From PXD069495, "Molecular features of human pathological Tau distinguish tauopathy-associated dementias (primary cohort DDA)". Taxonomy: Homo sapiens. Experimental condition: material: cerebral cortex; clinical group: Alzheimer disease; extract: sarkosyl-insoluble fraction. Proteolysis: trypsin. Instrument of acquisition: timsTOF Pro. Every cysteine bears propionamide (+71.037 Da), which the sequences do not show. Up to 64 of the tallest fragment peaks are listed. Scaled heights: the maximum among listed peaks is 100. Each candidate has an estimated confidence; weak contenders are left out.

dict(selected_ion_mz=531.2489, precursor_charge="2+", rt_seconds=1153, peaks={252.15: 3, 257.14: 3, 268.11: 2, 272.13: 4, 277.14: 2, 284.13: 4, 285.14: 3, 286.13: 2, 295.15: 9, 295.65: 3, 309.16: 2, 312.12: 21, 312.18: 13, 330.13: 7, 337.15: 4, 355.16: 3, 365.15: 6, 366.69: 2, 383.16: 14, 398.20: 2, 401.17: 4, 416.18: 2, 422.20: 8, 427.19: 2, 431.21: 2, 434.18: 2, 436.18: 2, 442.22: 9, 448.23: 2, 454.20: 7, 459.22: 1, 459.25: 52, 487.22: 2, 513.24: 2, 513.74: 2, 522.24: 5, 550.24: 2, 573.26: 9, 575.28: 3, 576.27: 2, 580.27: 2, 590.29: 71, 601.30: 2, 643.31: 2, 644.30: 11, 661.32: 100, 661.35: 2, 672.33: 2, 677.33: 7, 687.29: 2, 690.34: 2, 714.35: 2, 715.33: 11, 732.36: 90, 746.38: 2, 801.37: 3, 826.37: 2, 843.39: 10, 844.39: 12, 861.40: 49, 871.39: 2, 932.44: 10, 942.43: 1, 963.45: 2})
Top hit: EAEAAMFHR
Chance of being right: 0.99
PTMs: none
Molecular formula: C45H68N14O14S
Calculated mass: 1060.4760 Da
Precursor mass error: +6.8 ppm
Intensity explained: 87%
Backbone bonds with an ion: 7 of 8
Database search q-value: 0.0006
Source protein: Isoform M1 of Pyruvate kinase PKM (PKM, P14618-2)
Position in protein: 384-392
Organism: Homo sapiens
Precursor neutral mass: 1060.483 Da
Explained peaks:
internal FH-CO	257.14
internal AEA	272.13
internal FH	285.14
y2-NH3	295.15
y4^2	295.65
b3-H2O	312.12
y2	312.18
b3	330.13
y6^2	366.69
b4-H2O	383.16
b4	401.17
internal MFH	416.18
y7-H2O^2	422.20
y7^2	431.21
y3-NH3	442.22
b5-H2O	454.20
y3	459.25
precursor-H2O^2	522.24
y4-NH3	573.26
y4	590.29
y5-NH3	644.30
y5	661.32
y6-NH3	715.33
y6	732.36
y7-H2O	843.39
y7-NH3	844.39
y7	861.40
y8	932.44